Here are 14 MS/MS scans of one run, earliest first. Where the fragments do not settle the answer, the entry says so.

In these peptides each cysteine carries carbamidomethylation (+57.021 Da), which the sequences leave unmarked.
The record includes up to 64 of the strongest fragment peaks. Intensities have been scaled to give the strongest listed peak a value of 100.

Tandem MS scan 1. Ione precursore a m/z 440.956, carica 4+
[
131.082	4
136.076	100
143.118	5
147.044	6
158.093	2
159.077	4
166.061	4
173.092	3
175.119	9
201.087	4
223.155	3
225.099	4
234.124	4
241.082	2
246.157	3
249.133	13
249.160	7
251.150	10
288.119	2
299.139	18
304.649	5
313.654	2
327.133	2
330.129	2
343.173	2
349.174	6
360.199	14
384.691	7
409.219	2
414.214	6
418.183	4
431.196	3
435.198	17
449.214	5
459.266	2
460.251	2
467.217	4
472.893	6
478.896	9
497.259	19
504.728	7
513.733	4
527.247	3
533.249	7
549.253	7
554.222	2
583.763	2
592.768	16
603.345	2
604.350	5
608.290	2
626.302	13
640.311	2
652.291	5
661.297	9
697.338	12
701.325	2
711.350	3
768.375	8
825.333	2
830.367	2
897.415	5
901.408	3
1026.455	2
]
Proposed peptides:
#1 YYLHSAEEAAEHNAR, almost certain
Chemical formula: C76H109N23O26
Calculated mass: 1759.7914 Da
Bond coverage: 14 of 14
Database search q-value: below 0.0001
Assigned peaks: 131.082: int. SA-CO, 136.076: imm(Y), 158.093: y1-NH3, 159.077: int. SA, 173.092: int. AE-CO, 175.119: y1, 201.087: int. AE, 223.155: int. LH-CO, 225.099: int. HS, 246.157: y2, 249.133: y4(2+), 251.150: int. LH, 288.119: int. SAE, 299.139: a2, 304.649: y5-H2O(2+), 313.654: y5(2+), 327.133: b2, 330.129: int. AEE, 343.173: y3-NH3, 349.174: y6(2+), 360.199: y3, 384.691: y7(2+), 409.219: int. LHSA, 414.214: int. YLH, 449.214: y8(2+), 478.896: y13(3+), 497.259: y4, 504.728: y9-H2O(2+), 513.733: y9(2+), 533.249: y14(3+), 549.253: y10(2+), 583.763: y11-H2O(2+), 592.768: y11(2+), 608.290: y5-H2O, 626.302: y5, 652.291: y12-H2O(2+), 661.297: y12(2+), 697.338: y6, 768.375: y7, 897.415: y8, 1026.455: y9

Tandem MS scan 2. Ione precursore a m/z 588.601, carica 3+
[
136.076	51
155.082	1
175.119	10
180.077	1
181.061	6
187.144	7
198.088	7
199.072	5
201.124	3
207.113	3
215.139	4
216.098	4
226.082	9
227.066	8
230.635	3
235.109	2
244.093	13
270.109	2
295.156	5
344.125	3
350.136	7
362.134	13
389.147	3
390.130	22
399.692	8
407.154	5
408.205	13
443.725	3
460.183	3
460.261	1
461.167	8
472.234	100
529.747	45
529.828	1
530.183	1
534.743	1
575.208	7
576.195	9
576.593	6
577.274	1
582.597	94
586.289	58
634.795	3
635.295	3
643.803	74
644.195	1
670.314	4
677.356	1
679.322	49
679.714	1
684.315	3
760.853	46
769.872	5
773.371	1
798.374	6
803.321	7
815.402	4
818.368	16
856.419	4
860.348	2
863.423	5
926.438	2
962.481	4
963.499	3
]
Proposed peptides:
#1 QDYADIDGAPEERER, almost certain
Chemical formula: C72H110N22O30
Calculated mass: 1762.7758 Da
Bond coverage: 12 of 14
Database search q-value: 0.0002
Assigned peaks: 136.076: imm(Y), 175.119: y1, 207.113: int. YA-CO, 216.098: a2, 226.082: b2-H2O, 227.066: b2-NH3, 230.635: y3(2+), 235.109: int. YA, 244.093: b2, 295.156: y4(2+), 350.136: int. DYA, 389.147: b3-H2O, 390.130: b3-NH3, 399.692: y6-NH3(2+), 407.154: b3, 408.205: y6(2+), 443.725: y7(2+), 460.183: b4-H2O, 460.261: y3, 461.167: b4-NH3, 472.234: y8(2+), 529.747: y9(2+), 575.208: b5-H2O, 576.195: b5-NH3, 582.597: precursor-H2O(3+), 586.289: y10(2+), 634.795: y11-H2O(2+), 635.295: y11-NH3(2+), 643.803: y11(2+), 670.314: y12-H2O(2+), 679.322: y12(2+), 760.853: y13(2+), 798.374: y6-NH3, 803.321: b7-H2O, 815.402: y6, 818.368: y14(2+), 860.348: b8-H2O, 926.438: y8-NH3

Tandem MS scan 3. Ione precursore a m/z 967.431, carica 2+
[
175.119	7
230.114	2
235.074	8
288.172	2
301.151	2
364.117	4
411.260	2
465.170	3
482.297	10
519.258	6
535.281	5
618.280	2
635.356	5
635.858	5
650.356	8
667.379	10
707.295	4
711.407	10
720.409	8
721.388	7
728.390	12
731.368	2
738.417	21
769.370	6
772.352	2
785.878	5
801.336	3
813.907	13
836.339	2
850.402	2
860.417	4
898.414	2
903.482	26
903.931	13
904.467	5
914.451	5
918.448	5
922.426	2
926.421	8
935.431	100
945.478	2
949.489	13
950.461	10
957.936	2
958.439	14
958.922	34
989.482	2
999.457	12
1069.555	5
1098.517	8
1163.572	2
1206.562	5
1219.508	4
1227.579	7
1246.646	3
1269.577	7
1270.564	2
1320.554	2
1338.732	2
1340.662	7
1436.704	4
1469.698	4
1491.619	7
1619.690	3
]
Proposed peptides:
#1 SM(+15.99)ETELEVTEGM(+15.99)RFDK, almost certain
Chemical formula: C79H128N20O32S2
Calculated mass: 1932.8445 Da
Bond coverage: 9 of 15
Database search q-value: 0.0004
Assigned peaks: 235.074: b2, 364.117: b3, 465.170: b4, 707.295: b6, 769.370: y6, 785.878: y13(2+), 836.339: b7, 850.402: y14(2+), 898.414: y7, 935.431: precursor-CH4SO(2+), 958.439: precursor-H2O(2+), 958.922: precursor-NH3(2+), 999.457: y8, 1098.517: y9, 1163.572: y10-CH4SO, 1227.579: y10, 1340.662: y11, 1469.698: y12

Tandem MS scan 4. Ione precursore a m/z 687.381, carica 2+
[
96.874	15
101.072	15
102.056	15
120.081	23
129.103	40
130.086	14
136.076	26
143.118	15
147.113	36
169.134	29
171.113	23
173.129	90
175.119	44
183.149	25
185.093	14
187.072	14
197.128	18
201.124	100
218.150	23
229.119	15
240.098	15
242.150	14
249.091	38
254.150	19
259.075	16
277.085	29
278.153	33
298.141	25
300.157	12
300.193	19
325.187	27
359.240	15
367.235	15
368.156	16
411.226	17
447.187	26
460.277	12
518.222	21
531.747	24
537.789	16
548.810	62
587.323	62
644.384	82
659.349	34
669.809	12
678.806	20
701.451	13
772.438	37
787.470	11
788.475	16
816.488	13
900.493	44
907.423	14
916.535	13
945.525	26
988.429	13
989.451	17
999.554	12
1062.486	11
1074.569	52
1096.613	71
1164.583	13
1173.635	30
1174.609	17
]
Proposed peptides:
#1 SLVEEDKLELAK, almost certain
Chemical formula: C60H104N14O22
Calculated mass: 1372.7450 Da
Bond coverage: 8 of 11
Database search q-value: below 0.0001
Assigned peaks: 102.056: imm(E), 129.103: y1-H2O, 130.086: y1-NH3, 147.113: y1, 173.129: a2, 201.124: b2, 218.150: y2, 300.193: b3, 411.226: b4-H2O, 460.277: y4, 537.789: y9(2+), 587.323: y10(2+), 701.451: y6, 816.488: y7, 945.525: y8, 1074.569: y9, 1173.635: y10

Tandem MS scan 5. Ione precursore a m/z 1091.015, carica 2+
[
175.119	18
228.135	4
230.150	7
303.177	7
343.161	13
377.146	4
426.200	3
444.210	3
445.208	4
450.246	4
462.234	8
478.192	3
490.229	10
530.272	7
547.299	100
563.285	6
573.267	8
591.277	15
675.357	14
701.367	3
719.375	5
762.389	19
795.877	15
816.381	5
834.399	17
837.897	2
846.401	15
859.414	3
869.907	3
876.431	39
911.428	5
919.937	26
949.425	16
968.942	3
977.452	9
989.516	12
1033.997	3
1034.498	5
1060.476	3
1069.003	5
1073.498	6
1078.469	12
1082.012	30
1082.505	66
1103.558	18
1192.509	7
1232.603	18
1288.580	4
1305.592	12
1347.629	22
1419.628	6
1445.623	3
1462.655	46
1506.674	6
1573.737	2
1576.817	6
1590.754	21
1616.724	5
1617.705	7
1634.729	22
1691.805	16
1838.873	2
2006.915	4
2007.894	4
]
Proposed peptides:
#1 GGLDFTKDDENINSQPFQR, almost certain
Chemical formula: C93H141N27O34
Calculated mass: 2180.0134 Da
Bond coverage: 17 of 18
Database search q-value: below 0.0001
Assigned peaks: 175.119: y1, 228.135: b3, 230.150: int. TK, 303.177: y2, 343.161: b4, 450.246: y3, 462.234: a5, 490.229: b5, 530.272: y4-NH3, 547.299: y4, 563.285: a6, 573.267: b6-H2O, 591.277: b6, 675.357: y5, 701.367: b7-H2O, 719.375: b7, 762.389: y6, 795.877: y13(2+), 816.381: b8-H2O, 834.399: b8, 837.897: y14-NH3(2+), 846.401: y14(2+), 859.414: y7-NH3, 876.431: y7, 911.428: y15-NH3(2+), 919.937: y15(2+), 949.425: b9, 968.942: y16-NH3(2+), 977.452: y16(2+), 989.516: y8, 1033.997: y17(2+), 1034.498: y17(2+) isotope, 1078.469: b10, 1082.012: precursor-H2O(2+), 1082.505: precursor-NH3(2+), 1103.558: y9, 1192.509: b11, 1232.603: y10, 1288.580: b12-NH3, 1305.592: b12, 1347.629: y11, 1419.628: b13, 1445.623: y12-NH3, 1462.655: y12, 1506.674: b14, 1573.737: y13-NH3, 1590.754: y13, 1616.724: b15-H2O, 1617.705: b15-NH3, 1634.729: b15, 1691.805: y14, 1838.873: y15, 2006.915: b18

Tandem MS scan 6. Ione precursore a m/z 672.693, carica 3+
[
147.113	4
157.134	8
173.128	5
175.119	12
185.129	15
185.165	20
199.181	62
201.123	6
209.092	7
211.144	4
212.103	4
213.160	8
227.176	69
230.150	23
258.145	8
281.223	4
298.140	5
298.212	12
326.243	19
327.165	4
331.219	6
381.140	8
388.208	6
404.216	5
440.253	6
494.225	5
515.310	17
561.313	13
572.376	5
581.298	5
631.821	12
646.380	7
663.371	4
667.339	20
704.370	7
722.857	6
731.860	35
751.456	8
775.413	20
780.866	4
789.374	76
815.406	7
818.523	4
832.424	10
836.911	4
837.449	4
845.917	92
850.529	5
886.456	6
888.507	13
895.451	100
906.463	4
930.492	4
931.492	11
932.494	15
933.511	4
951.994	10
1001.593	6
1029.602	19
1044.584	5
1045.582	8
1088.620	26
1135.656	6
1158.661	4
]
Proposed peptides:
#1 LLVLDEATSALDVDTERR, almost certain
Chemical formula: C85H146N24O32
Calculated mass: 2015.0535 Da
Bond coverage: 12 of 17
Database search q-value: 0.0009
Assigned peaks: 157.134: int. AL-CO, 175.119: y1, 185.129: int. AL, 185.165: int. LV-CO, 199.181: a2, 213.160: int. LV, 227.176: b2, 326.243: b3, 331.219: y2, 388.208: y6(2+), 561.313: y4, 581.298: y10(2+), 631.821: y11(2+), 667.339: y12(2+), 722.857: y13-H2O(2+), 731.860: y13(2+), 775.413: y6, 780.866: y14-NH3(2+), 789.374: y14(2+), 836.911: y15-H2O(2+), 845.917: y15(2+), 895.451: y16(2+), 951.994: y17(2+)

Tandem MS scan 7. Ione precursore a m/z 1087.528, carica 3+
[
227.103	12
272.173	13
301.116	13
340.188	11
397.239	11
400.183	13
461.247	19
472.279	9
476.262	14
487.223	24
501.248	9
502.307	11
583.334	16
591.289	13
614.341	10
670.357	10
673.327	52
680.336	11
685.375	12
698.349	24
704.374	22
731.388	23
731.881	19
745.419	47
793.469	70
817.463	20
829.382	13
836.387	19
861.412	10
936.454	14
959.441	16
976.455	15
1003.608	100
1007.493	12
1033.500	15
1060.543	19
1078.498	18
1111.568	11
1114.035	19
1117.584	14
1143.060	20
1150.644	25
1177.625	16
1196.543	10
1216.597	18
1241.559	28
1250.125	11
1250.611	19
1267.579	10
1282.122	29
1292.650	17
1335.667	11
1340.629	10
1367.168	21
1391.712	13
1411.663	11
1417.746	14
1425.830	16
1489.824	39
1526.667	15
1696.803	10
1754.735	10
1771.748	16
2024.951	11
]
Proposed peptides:
#1 VGAGDQGIMFGYACNETPELM(+15.99)PLPISLAHR, highly likely
Chemical formula: C142H222N38O44S3
Calculated mass: 3259.5464 Da
Bond coverage: 12 of 29
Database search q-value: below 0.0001
Assigned peaks: 227.103: int. PE, 301.116: int. GDQ, 340.188: int. PEL, 397.239: y7(2+), 400.183: b5, 487.223: int. PELM(+15.99), 502.307: y9(2+), 583.334: y5, 670.357: a8, 680.336: b8-H2O, 698.349: b8, 745.419: y13(2+), 793.469: y7, 959.441: b10-NH3, 976.455: b10, 1003.608: y9, 1143.060: y20(2+), 1150.644: y10, 1196.543: b12, 1216.597: y21(2+), 1267.579: b13, 1282.122: y22(2+), 1367.168: y24(2+), 1425.830: y13-CH4SO, 1489.824: y13, 1754.735: b17-NH3, 1771.748: b17

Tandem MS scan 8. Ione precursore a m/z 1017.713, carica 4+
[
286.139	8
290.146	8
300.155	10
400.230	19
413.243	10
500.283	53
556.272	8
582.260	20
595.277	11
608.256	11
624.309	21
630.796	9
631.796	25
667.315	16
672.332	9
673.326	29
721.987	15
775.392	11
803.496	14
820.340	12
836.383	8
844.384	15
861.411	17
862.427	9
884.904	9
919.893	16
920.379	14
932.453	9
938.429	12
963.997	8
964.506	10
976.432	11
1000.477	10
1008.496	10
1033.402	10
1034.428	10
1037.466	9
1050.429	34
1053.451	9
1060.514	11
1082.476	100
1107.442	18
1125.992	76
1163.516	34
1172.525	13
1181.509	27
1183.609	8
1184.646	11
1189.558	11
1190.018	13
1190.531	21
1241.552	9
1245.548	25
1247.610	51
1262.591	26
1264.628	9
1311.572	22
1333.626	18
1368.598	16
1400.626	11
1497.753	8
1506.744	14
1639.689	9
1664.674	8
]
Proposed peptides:
#1 AGGFDANSCAVLVALDQQSPDIAQGVDEADDHEGDPLDR, highly likely
Chemical formula: C168H259N49O67S
Calculated mass: 4066.8087 Da
Bond coverage: 17 of 38
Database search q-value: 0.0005
Assigned peaks: 290.146: y2, 300.155: int. ALD, 500.283: y4, 672.332: y6, 721.987: y20(3+), 820.340: y15(2+), 836.383: y23(3+), 919.893: y17(2+), 938.429: y8, 976.432: y18(2+), 1033.402: b11-NH3, 1050.429: b11, 1053.451: y9, 1082.476: y20(2+), 1125.992: y21(2+), 1163.516: b12, 1181.509: y22-NH3(2+), 1190.018: y22(2+), 1245.548: b13-NH3, 1262.591: b13, 1311.572: y24(2+), 1333.626: b14, 1639.689: y15

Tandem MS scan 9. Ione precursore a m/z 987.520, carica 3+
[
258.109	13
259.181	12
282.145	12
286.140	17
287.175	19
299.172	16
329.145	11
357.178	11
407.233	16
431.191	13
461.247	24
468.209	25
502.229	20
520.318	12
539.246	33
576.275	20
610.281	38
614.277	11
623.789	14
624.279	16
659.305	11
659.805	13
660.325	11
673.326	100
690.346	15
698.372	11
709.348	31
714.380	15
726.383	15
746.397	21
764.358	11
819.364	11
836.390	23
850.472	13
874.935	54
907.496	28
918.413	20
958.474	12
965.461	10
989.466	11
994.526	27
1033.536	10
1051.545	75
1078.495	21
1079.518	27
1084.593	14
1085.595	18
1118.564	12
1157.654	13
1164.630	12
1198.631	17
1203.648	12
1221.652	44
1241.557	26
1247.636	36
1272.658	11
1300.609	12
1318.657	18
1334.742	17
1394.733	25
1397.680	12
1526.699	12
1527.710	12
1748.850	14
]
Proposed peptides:
#1 QAVADAAVEQIKDGMVLGLGSGSTAALM(+15.99)IK, highly likely
Chemical formula: C126H218N34O43S2
Calculated mass: 2959.5358 Da
Bond coverage: 11 of 29
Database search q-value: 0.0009
Assigned peaks: 258.109: int. ADA, 282.145: b3-NH3, 286.140: int. VAD, 299.172: b3, 329.145: int. ADAA, 357.178: int. VEQ, 407.233: y3, 468.209: b5-NH3, 520.318: y4, 539.246: b6-NH3, 610.281: b7-NH3, 690.346: b14-NH3(2+), 709.348: b8-NH3, 726.383: b8, 850.472: y8, 907.496: y9, 994.526: y10, 1033.536: y11-H2O, 1051.545: y11, 1157.654: y13-CH4SO, 1164.630: y12, 1203.648: y13-H2O, 1221.652: y13, 1334.742: y14

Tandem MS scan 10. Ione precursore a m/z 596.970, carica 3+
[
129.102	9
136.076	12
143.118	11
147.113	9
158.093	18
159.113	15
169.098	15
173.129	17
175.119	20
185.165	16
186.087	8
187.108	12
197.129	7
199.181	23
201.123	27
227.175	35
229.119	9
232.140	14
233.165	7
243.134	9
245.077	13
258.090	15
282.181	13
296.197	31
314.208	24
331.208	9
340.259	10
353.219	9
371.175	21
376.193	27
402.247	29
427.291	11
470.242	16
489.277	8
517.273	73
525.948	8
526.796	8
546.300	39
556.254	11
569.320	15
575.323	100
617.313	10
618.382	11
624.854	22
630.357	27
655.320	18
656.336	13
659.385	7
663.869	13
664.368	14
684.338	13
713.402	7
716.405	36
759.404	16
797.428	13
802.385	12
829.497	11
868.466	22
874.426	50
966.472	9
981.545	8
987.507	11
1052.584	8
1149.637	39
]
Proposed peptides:
#1 NAPCIVFIDEIDAVGR, almost certain
Chemical formula: C78H125N21O25S
Calculated mass: 1787.8876 Da
Bond coverage: 12 of 15
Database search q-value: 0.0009
Assigned peaks: 158.093: a2, 175.119: y1, 186.087: b2, 232.140: y2, 331.208: y3, 371.175: int. PCI, 402.247: y4, 470.242: int. PCIV, 517.273: y5, 556.254: b5, 617.313: int. PCIVF, 630.357: y6, 655.320: b6, 759.404: y7, 802.385: b7, 874.426: y8, 987.507: y9

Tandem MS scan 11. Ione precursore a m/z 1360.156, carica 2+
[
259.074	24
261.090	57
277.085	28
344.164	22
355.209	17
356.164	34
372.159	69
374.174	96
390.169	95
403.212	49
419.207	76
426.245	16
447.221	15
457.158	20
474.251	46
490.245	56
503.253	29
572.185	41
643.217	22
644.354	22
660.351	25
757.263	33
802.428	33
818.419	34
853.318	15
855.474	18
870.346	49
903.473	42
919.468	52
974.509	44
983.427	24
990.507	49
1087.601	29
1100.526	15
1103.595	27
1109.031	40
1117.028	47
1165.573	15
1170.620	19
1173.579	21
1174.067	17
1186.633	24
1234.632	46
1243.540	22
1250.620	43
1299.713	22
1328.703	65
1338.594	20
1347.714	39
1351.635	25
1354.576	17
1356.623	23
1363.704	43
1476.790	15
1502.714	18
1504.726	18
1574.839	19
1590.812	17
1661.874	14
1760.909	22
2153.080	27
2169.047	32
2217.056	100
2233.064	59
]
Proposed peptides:
#1 EM(+15.99)LLPDDEDANIIMLATGTGIAPM(+15.99)R, more likely than not
#2 EM(+15.99)LLPDDEDANIIM(+15.99)LATGTGIAPMR, less likely
Same sequence; the site is what is uncertain.
Assigned peaks, assuming the first: 259.074: b2-H2O, 277.085: b2, 355.209: y3-CH4SO, 372.159: b3-H2O, 390.169: b3, 419.207: y3, 426.245: y4-CH4SO, 457.158: int. PDDE, 490.245: y4, 503.253: b4, 572.185: int. PDDED, 643.217: int. PDDEDA, 660.351: y6, 818.419: y8, 855.474: y9-CH4SO, 919.468: y9, 990.507: y10, 1100.526: y21-NH3(2+), 1103.595: y11, 1109.031: y21(2+), 1165.573: y22(2+), 1234.632: y12, 1347.714: y13, 1351.635: precursor-NH3(2+), 1354.576: b12-H2O, 1574.839: y15, 1760.909: y17, 2217.056: y21

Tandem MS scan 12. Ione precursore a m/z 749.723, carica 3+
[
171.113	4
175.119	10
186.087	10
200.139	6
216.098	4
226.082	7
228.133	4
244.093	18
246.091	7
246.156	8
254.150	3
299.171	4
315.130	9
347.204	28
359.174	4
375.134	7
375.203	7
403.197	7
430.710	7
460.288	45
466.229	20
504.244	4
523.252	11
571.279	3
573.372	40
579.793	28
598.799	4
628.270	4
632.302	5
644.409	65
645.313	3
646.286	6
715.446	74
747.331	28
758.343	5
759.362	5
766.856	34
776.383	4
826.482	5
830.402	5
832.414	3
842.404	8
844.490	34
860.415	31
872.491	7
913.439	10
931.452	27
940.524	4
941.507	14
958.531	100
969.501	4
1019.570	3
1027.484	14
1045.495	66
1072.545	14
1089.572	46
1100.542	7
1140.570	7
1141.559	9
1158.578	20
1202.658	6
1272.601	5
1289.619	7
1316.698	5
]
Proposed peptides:
#1 TPGFTGADLANLMNEAAILTAR, highly likely
Chemical formula: C97H159N27O32S
Calculated mass: 2246.1365 Da
Bond coverage: 17 of 21
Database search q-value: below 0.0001
Assigned peaks: 171.113: a2, 175.119: y1, 186.087: int. AN, 216.098: int. NE-CO, 226.082: int. NE-H2O, 228.133: a3, 244.093: int. NE, 246.091: int. MN, 246.156: y2, 299.171: int. LAN, 315.130: int. NEA, 347.204: y3, 359.174: int. NLM, 375.134: int. MNE, 375.203: a4, 403.197: b4, 460.288: y4, 504.244: b5, 573.372: y5, 632.302: b7, 644.409: y6, 715.446: y7, 747.331: b8, 826.482: y8-H2O, 832.414: a9, 842.404: b9-H2O, 844.490: y8, 860.415: b9, 913.439: b10-H2O, 931.452: b10, 940.524: y9-H2O, 941.507: y9-NH3, 958.531: y9, 1027.484: b11-H2O, 1045.495: b11, 1072.545: y10-NH3, 1089.572: y10, 1140.570: b12-H2O, 1141.559: b12-NH3, 1158.578: b12, 1202.658: y11, 1272.601: b13-NH3, 1289.619: b13, 1316.698: y12

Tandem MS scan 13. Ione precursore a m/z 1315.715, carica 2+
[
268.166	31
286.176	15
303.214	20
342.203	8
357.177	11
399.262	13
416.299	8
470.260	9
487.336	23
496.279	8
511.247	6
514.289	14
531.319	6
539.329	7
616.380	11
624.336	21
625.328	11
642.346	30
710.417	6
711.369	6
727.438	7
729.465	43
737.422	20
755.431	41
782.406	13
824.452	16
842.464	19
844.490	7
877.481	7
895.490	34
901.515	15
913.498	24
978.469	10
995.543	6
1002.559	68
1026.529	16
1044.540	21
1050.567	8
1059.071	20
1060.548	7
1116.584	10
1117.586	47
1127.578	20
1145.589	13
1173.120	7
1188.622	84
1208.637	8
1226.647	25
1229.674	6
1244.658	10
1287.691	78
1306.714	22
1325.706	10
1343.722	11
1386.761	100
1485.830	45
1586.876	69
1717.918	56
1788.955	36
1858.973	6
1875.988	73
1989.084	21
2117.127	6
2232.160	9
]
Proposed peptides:
#1 ATLLDQLSAMTVVVADTGDLEAIRK, almost certain
Chemical formula: C113H196N30O39S
Calculated mass: 2629.3997 Da
Bond coverage: 22 of 24
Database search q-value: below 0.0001
Assigned peaks: 268.166: b3-H2O, 286.176: b3, 303.214: y2, 342.203: int. LLD, 357.177: int. LDQ, 399.262: b4, 416.299: y3, 470.260: int. LLDQ, 487.336: y4, 496.279: b5-H2O, 514.289: b5, 616.380: y5, 624.336: b6-H2O, 642.346: b6, 727.438: a7, 729.465: y6, 737.422: b7-H2O, 755.431: b7, 824.452: b8-H2O, 842.464: b8, 844.490: y7, 895.490: b9-H2O, 901.515: y8, 913.498: b9, 1002.559: y9, 1026.529: b10-H2O, 1044.540: b10, 1059.071: y20(2+), 1116.584: y21(2+), 1117.586: y10, 1127.578: b11-H2O, 1145.589: b11, 1173.120: y22(2+), 1188.622: y11, 1226.647: b12-H2O, 1229.674: y23(2+), 1244.658: b12, 1287.691: y12, 1306.714: precursor-H2O(2+), 1325.706: b13-H2O, 1343.722: b13, 1386.761: y13, 1485.830: y14, 1586.876: y15, 1717.918: y16, 1788.955: y17, 1858.973: y18-NH3, 1875.988: y18, 1989.084: y19, 2117.127: y20, 2232.160: y21

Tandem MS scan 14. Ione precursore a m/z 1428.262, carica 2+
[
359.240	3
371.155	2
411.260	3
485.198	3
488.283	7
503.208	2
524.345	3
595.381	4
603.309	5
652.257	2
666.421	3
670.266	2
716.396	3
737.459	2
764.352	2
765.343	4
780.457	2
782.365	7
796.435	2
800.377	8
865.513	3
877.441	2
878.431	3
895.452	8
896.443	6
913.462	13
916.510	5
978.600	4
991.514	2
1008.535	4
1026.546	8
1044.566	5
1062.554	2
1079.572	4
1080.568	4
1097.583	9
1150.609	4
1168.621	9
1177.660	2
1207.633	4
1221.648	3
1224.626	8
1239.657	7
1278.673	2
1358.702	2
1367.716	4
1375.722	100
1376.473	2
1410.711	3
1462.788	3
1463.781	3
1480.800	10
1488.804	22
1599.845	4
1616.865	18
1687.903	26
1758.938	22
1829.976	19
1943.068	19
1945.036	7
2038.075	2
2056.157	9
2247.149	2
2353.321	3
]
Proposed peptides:
#1 DATTNPSLILAAAQIPAYQSLIDEALR, almost certain
Chemical formula: C126H207N33O42
Calculated mass: 2854.5076 Da
Bond coverage: 17 of 26
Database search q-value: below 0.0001
Assigned peaks: 359.240: y3, 371.155: b4-H2O, 411.260: int. PSLI, 485.198: b5-H2O, 488.283: y4, 503.208: b5, 524.345: int. PSLIL, 595.381: int. PSLILA, 603.309: y5, 670.266: b7-NH3, 716.396: y6, 782.365: b8-H2O, 800.377: b8, 895.452: b9-H2O, 896.443: b9-NH3, 913.462: b9, 916.510: y8, 1008.535: b10-H2O, 1026.546: b10, 1044.566: y9, 1079.572: b11-H2O, 1080.568: b11-H2O isotope, 1097.583: b11, 1150.609: b12-H2O, 1168.621: b12, 1207.633: y10, 1221.648: b13-H2O, 1239.657: b13, 1278.673: y11, 1358.702: y12-NH3, 1367.716: b14, 1375.722: y12, 1462.788: b15-H2O, 1463.781: b15-NH3, 1480.800: b15, 1488.804: y13, 1599.845: y14-NH3, 1616.865: y14, 1687.903: y15, 1758.938: y16, 1829.976: y17, 1943.068: y18, 2056.157: y19, 2353.321: y22

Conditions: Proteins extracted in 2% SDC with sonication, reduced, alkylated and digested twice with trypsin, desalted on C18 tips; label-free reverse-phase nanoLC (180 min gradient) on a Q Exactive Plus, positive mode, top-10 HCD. The protease here was trypsin. Fragmentation was carried out by HCD.